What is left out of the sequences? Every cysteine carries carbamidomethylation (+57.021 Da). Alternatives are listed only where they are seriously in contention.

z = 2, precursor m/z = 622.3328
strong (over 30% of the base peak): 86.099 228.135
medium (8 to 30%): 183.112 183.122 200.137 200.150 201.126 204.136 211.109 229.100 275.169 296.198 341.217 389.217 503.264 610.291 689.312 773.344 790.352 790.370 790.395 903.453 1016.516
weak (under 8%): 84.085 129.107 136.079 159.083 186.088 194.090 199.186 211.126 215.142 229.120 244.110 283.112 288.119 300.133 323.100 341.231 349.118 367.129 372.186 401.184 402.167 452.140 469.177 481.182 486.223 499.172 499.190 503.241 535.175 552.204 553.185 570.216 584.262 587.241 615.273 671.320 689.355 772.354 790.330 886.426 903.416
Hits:
  LNIITGENNAGK: 0.99
PTMs: none
Chemical formula: C52H90N16O19
Error: -4.6 ppm
Explained intensity: 47%
Bonds covered: 8 of 11
Precursor neutral mass: 1242.651 Da
Peaks accounted for:
ion	m/z
internal NA	186.088
a2	200.137
y2	204.136
b2-NH3	211.109
b2	228.135
y3	275.169
internal TGE	288.119
internal NNA	300.133
b3	341.217
y4-NH3	372.186
y4	389.217
y5-NH3	486.223
y5	503.264
y6-NH3	615.273
y7-H2O	671.320
y7	689.312
y8-H2O	772.354
y8-NH3	773.344
y8	790.370
y9-NH3	886.426
y9	903.453

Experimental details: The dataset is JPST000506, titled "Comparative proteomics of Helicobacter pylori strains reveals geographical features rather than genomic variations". Conditions of this sample: organism: Helicobacter pylori. Proteolysis: trypsin.